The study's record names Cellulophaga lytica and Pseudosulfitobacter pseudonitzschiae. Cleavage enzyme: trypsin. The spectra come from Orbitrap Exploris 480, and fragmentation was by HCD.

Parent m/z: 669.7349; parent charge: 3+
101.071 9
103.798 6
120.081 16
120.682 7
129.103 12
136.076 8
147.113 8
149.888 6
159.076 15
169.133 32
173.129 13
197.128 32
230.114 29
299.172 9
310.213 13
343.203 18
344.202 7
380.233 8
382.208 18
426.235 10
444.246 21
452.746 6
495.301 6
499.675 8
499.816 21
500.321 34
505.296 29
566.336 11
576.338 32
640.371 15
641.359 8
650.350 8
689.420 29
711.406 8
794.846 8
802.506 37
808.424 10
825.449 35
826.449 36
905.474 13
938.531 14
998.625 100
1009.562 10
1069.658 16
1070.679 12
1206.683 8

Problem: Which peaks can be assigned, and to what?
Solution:
y1 +K 147.113
y5 505.296
y6 +A 576.338
y7 +L 689.420
y8 +L 802.506
y10 +PV 998.625
y10 2+ 499.816
y11 +A 1069.658
b2 +TG 159.076
b3 +A 230.114
b4 +I 343.203
b5 +T 444.246
b7 +PV 640.371
b8 +A 711.406
b9 +N 825.449
b10 +L 938.531
b11 +A 1009.562
y1-H2O 129.103
b5-H2O 426.235
b9-NH3 808.424
int. PV-CO 169.133
int. PV 197.128
int. ANL 299.172
int. PVL 310.213
int. PVAN 382.208
b9 M+1 826.449

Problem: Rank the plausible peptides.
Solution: {"TGAITPVANLAPVLLAGTTVK": "very strong, 99%"}

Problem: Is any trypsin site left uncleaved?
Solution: No.

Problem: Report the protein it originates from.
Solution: DNA ligase (ligA, F0RF96, Cellulophaga lytica), residues 329 to 349.

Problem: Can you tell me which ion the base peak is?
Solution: m/z 998.625, ion y10, the last 10 residues (PVLLAGTTVK), charge 1+.